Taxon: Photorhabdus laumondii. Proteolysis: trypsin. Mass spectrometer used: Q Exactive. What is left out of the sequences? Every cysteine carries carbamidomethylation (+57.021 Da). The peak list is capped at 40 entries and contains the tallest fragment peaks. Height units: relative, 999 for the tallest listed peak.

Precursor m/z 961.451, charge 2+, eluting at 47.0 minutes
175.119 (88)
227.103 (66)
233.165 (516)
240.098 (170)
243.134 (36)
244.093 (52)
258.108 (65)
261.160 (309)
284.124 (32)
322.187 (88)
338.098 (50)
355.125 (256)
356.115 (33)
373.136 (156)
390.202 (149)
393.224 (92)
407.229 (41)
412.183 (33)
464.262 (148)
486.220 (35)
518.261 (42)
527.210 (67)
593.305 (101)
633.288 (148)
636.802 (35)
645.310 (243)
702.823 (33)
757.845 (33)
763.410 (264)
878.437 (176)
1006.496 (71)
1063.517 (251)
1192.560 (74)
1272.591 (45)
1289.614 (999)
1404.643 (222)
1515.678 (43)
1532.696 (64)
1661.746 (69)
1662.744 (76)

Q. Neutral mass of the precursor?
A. Evaluating 2 × (m/z − 1.00728) gives 1920.887 Da.

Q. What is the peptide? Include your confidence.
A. FIEQDPEGQN(+0.98)GLEAAFR [confident]

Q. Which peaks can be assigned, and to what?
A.
175.119 y1
322.187 y2
393.224 y3
464.262 y4
593.305 y5
763.410 y7
878.437 y8
1006.496 y9
1063.517 y10
1192.560 y11
1289.614 y12
645.310 y12++
1404.643 y13
702.823 y13++
1532.696 y14
1661.746 y15
261.160 b2
390.202 b3
518.261 b4
633.288 b5
1272.591 y12-NH3
636.802 y12-NH3++
1515.678 y14-NH3
757.845 y14-H2O++
233.165 a2
227.103 PE internal
240.098 EQ-H2O internal
243.134 IE internal
244.093 QD internal
258.108 EQ internal
284.124 PEG internal
355.125 EQD-H2O internal
373.136 EQD internal
412.183 PEGQ internal
486.220 IEQD internal
527.210 PEGQN(+0.98) internal
1662.744 y15 M+1

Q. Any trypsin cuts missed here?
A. None present.

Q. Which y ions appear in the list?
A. y1, y2, y3, y4, y5, y7, y8, y9, y10, y11, y12, y13, y14 and y15.

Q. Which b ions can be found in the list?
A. b2, b3, b4 and b5.

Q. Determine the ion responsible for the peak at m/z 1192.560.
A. The signal at m/z 1192.560 is annotated y11: the last 11 residues (EGQNGLEAAFR), charge 1+.